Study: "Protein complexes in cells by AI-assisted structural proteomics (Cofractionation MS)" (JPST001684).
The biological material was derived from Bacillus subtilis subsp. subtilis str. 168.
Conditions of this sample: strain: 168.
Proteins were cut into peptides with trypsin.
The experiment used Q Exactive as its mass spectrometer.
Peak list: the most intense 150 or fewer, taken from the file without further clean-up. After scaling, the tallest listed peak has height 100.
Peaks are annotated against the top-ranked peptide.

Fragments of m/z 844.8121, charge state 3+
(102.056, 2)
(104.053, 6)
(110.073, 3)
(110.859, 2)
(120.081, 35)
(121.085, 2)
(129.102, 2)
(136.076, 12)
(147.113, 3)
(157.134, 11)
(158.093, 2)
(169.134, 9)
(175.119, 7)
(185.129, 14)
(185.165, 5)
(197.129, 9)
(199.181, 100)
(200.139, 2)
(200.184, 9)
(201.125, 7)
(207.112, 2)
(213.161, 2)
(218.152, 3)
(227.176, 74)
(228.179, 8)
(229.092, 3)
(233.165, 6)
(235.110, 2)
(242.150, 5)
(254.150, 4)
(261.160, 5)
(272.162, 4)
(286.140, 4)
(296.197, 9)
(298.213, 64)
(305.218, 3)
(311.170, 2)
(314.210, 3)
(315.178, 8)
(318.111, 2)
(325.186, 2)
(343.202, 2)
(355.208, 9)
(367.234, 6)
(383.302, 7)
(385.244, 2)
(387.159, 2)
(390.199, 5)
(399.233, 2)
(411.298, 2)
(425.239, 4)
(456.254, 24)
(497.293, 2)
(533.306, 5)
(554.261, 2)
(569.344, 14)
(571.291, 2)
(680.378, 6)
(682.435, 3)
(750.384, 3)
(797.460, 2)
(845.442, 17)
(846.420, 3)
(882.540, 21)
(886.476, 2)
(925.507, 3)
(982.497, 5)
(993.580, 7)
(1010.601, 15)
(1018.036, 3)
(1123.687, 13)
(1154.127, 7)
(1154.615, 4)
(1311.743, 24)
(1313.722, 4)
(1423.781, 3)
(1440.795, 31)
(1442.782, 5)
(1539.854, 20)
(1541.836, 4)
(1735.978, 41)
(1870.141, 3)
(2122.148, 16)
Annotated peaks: y1 (147.113), y2 (218.152), y3 (355.208), y4 (456.254), y5 (569.344), y6 (682.435), y8 (882.540), y9 (1010.601), y10 (1123.687), y12 (1311.743), y13 (1440.795), y14 (1539.854), y16 (1735.978), y17 2+ (925.507), y19 2+ (1018.036), y20 (2122.148), b2 (227.176), b3 (298.213), b4 (411.298), b8 (797.460), b10 (993.580), y1-H2O (129.102), y2-H2O (200.139), y2-NH3 (201.125), y9-NH3 2+ (497.293), y13-NH3 (1423.781), a2 (199.181), a4 (383.302), internal-IA-CO (157.134), internal-PV-CO (169.134), internal-IA (185.129), internal-PV (197.129), internal-NN (229.092), internal-IQ (242.150), internal-ALS-H2O (254.150), internal-ALS (272.162), internal-VEG (286.140), internal-PVV (296.197), internal-NPV (311.170), internal-SLL (314.210), internal-EGM (318.111), internal-IALS (385.244), internal-PVVE (425.239), Imm-E (102.056), Imm-M (104.053), Imm-H (110.073), a2 isotope (200.184), b2 isotope (228.179)
What it could be:
* IIALSANNPVVEGMIQSLLITHAK (prob. 99%)
Formula: C113H194N30O33S
Intensity explained: 77%
Neutral mass: 2531.414 Da
Order not shown by the fragments: A6-N7, P9-V10, G13-M14, S17-L18